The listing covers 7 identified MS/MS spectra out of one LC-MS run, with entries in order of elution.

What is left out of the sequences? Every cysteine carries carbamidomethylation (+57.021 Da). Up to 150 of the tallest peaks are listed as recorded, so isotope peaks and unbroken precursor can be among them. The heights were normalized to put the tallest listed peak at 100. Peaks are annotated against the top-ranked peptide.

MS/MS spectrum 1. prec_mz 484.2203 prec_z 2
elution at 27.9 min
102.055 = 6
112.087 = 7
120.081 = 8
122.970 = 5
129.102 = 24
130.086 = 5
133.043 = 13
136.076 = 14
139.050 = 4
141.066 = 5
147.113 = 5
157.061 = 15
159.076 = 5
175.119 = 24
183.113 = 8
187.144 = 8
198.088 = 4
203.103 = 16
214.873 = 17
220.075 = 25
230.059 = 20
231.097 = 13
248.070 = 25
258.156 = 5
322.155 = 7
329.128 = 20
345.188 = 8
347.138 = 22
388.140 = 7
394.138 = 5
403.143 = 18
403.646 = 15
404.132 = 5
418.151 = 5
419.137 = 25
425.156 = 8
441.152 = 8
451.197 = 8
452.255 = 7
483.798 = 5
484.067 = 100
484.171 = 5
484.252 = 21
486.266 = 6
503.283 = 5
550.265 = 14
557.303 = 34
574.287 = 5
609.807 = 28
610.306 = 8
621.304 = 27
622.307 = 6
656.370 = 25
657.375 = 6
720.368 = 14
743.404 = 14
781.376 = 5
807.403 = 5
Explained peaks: 175.119: y1 +R; 322.155: y2 +M[Oxidation]; 451.197: y3 +E; 550.265: y4 +V; 621.304: y5 +A; 720.368: y6 +V; 807.403: y7 +S; 248.070: b2 +CS; 347.138: b3 +V; 258.156: y2-CH4SO; 486.266: y4-CH4SO; 557.303: y5-CH4SO; 656.370: y6-CH4SO; 743.404: y7-CH4SO; 230.059: b2-H2O; 329.128: b3-H2O; 133.043: a1; 220.075: a2; 102.055: Imm-E; 112.087: Imm-R-NH3; 622.307: y5 isotope; 657.375: y6-CH4SO isotope
Assignment: CSVAVEM[Oxidation]R, confident

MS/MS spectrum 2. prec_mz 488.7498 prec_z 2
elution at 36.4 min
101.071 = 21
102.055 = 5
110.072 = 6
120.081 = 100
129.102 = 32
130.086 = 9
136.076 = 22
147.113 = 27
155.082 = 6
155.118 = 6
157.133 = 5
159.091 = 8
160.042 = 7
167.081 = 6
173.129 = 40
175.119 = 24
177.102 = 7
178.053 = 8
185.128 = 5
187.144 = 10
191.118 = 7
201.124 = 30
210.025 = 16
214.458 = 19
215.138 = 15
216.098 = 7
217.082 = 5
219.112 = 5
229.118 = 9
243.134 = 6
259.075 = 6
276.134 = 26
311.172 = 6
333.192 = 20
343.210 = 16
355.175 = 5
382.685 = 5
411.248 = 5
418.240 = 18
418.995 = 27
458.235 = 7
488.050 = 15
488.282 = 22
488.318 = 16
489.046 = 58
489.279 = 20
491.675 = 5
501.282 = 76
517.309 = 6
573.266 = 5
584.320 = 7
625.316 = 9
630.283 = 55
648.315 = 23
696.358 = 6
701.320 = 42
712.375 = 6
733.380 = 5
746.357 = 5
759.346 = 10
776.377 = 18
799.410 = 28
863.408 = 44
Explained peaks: 147.113: y1 +K; 333.192: y2 +W; 501.282: y4 +PA; 648.315: y5 +M[Oxidation]; 776.377: y6 +Q; 863.408: y7 +S; 201.124: b2 +LS; 573.266: b5 +QM[Oxidation]P; 129.102: y1-H2O; 130.086: y1-NH3; 584.320: y5-CH4SO; 712.375: y6-CH4SO; 759.346: y6-NH3; 799.410: y7-CH4SO; 311.172: b3-H2O; 173.129: a2; 355.175: int(PAW); 101.071: Imm-Q; 159.091: Imm-W
Assignment: LSQM[Oxidation]PAWK, confident

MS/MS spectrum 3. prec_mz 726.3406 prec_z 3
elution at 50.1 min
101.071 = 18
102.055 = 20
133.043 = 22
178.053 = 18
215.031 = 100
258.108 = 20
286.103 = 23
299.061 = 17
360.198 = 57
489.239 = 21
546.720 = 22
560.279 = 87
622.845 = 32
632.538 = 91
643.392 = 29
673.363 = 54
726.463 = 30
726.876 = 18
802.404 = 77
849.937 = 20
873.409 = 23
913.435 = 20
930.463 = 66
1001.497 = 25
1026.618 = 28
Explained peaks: 360.198: y3 +GQR; 489.239: y4 +E; 560.279: y5 +A; 673.363: y6 +L; 802.404: y7 +E; 930.463: y8 +Q; 1001.497: y9 +A; 873.409: b8; 913.435: y8-NH3; 101.071: a1; 258.108: int(QE); 102.055: Imm-E; 133.043: Imm-C(cam)
Assignment: QPTVTSVCSESAQELAEGQR, probable

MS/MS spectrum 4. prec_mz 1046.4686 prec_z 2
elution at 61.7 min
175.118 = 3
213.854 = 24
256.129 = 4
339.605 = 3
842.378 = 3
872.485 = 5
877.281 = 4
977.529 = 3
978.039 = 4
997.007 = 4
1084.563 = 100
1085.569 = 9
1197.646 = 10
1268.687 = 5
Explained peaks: 175.118: y1 +R; 872.485: y8; 1084.563: y10 +PD; 1197.646: y11 +L; 1268.687: y12 +A; 256.129: b3-H2O; 877.281: b8-H2O; 1085.569: y10 isotope
Assignment: SSVCDCDALPDSESPLLAR, probable

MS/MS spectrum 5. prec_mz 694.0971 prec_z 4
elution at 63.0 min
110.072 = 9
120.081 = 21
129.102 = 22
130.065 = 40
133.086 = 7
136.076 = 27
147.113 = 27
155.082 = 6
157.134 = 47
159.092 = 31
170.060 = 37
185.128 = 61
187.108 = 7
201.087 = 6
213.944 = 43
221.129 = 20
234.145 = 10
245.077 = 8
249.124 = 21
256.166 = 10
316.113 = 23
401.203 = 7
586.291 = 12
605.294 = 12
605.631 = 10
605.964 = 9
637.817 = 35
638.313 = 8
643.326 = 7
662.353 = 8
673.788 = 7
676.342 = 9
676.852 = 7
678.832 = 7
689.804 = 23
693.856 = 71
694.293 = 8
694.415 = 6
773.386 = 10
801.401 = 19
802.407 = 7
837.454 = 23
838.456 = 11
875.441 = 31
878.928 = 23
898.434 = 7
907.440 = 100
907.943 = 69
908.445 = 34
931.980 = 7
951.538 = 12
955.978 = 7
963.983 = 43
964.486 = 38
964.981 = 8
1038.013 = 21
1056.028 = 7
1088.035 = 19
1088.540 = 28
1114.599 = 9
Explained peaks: 147.113: y1 +K; 234.145: y2 +S; 878.928: y16^2+; 586.291: y16^3+; 907.440: y17^2+ +G; 605.294: y17^3+; 963.983: y18^2+ +I; 1088.035: y20^2+ +TF; 185.128: b2 +LA; 256.166: b3 +A; 129.102: y1-H2O; 875.441: y17-CH4SO^2+; 898.434: y17-H2O^2+; 931.980: y18-CH4SO^2+; 157.134: a2; 155.082: int(GP); 201.087: int(AE); 221.129: int(TF-CO); 245.077: int(ED); 249.124: int(TF); 316.113: int(AED); 110.072: Imm-H; 120.081: Imm-F; 605.631: y17^3+ isotope; 605.964: y17^3+ 2nd isotope; 907.943: y17^2+ isotope; 908.445: y17^2+ 2nd isotope; 964.486: y18^2+ isotope; 964.981: y18^2+ 2nd isotope; 1088.540: y20^2+ isotope
Assignment: LAAEDVTFIGPDTHAIQAM[Oxidation]GDKIESK, probable

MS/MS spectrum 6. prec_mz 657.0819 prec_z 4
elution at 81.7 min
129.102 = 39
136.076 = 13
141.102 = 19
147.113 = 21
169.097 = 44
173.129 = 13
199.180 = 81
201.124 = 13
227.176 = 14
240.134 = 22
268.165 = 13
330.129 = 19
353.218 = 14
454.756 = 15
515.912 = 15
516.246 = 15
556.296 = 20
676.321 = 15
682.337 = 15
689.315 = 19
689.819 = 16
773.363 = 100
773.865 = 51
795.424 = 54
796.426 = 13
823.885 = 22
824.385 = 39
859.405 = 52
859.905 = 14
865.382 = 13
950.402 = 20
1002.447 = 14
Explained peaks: 147.113: y1 +K; 865.382: y7; 1002.447: y8 +H; 689.315: y11^2+ +VFE; 773.363: y13^2+ +PA; 515.912: y13^3+; 823.885: y14^2+ +T; 859.405: y15^2+ +A; 227.176: b2 +II; 556.296: b5 +EEA; 795.424: b8 +PAA; 129.102: y1-H2O; 199.180: a2; 141.102: int(AP-CO); 169.097: int(AP); 240.134: int(APA); 268.165: int(PAV); 330.129: int(EEA); 353.218: int(PAAI); 516.246: y13^3+ isotope; 689.819: y11^2+ isotope; 773.865: y13^2+ isotope; 796.426: b8 isotope; 824.385: y14^2+ isotope; 859.905: y15^2+ isotope
Assignment: IIEEAPAAIATPAVFEHMEQCAVK, probable

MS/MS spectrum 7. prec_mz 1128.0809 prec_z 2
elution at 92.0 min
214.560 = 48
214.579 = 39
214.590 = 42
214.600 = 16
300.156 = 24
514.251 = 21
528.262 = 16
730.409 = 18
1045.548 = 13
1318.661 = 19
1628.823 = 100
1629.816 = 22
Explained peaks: 730.409: y7; 1045.548: y10 +SDI; 1318.661: y12 +SW; 1628.823: y15 +PNV; 300.156: b3 +EVA; 528.262: b5 +ID; 1629.816: y15 isotope
Assignment: EVAIDVPNVSWSDIGGLENIK, probable

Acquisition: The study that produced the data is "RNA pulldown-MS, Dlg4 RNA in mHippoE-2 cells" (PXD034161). The analysed material came from Mus musculus. The study seeks RNA-binding proteins that prefer m6A-modified RNA, using a biotinylated RNA bait from a known m6A site in the Dlg4 (PSD-95) mRNA 3'-UTR. Lysates of a mouse hippocampal cell line were pulled down with m6A-RNA, unmodified A-RNA or no RNA, and the eluates were compared by proteomics. Recorded for this sample: strain: mHippoE-2; material: hippocampal cell line lysate; extract: RNA pulldown, streptavidin-agarose, biotin elution. The protease used was trypsin. Instrument for these spectra: Q Exactive HF.